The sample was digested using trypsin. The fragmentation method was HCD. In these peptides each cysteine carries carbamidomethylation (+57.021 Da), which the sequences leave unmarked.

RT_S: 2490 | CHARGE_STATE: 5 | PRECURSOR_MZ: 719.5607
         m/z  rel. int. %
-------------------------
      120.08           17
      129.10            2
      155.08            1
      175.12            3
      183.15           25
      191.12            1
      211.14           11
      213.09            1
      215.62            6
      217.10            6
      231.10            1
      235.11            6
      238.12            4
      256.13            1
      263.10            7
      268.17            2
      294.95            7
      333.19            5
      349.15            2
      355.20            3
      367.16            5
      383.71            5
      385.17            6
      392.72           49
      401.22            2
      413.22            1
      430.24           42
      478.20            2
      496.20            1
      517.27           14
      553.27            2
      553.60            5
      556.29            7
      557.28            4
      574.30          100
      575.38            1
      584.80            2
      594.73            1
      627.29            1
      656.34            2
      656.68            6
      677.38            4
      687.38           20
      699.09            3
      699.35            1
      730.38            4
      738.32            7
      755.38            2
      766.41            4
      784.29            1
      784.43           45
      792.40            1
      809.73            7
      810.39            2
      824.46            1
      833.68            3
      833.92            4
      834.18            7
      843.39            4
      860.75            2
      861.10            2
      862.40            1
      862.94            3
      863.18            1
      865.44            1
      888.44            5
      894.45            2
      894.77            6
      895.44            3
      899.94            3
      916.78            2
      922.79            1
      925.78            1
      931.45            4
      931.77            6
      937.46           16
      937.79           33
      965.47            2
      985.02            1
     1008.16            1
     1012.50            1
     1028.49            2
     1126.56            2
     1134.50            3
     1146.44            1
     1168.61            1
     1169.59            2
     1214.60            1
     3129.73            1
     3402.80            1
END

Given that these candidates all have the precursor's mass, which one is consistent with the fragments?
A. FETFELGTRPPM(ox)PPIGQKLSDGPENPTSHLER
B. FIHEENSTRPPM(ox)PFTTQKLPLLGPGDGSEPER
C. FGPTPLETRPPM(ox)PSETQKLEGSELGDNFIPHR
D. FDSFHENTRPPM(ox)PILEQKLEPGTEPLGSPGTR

FDSFHENTRPPM(ox)PILEQKLEPGTEPLGSPGTR, option D. In terms of matched b and y ions, the counts are 2 for A, 3 for B, 3 for C and 19 for D.

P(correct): 99%
Ion assignments:
- 120.08: imm(F)
- 155.08: PG internal
- 175.12: y(1)+
- 183.15: PI-CO internal
- 211.14: PI internal
- 213.09: TE-H2O internal
- 215.62: y(4)++
- 231.10: TE internal
- 235.11: a(2)+
- 238.12: PGT-H2O internal
- 256.13: PGT internal
- 263.10: b(2)+
- 268.17: PLG internal
- 333.19: y(3)+
- 355.20: PLGS internal
- 383.71: y(8)-H2O++
- 385.17: EPGT internal
- 392.72: y(8)++
- 413.22: y(4)-NH3+
- 430.24: y(4)+
- 517.27: y(5)+
- 574.30: y(6)+
- 584.80: y(12)++
- 687.38: y(7)+
- 738.32: b(12)++
- 766.41: y(8)-H2O+
- 784.43: y(8)+
- 843.39: b(14)++
- 860.75: b(22)+++
- 899.94: b(15)++
- 937.46: b(24)+++
- 937.79: b(24)+++ M+1
- 1028.49: b(17)++
- 1134.50: b(9)+
- 1168.61: y(12)+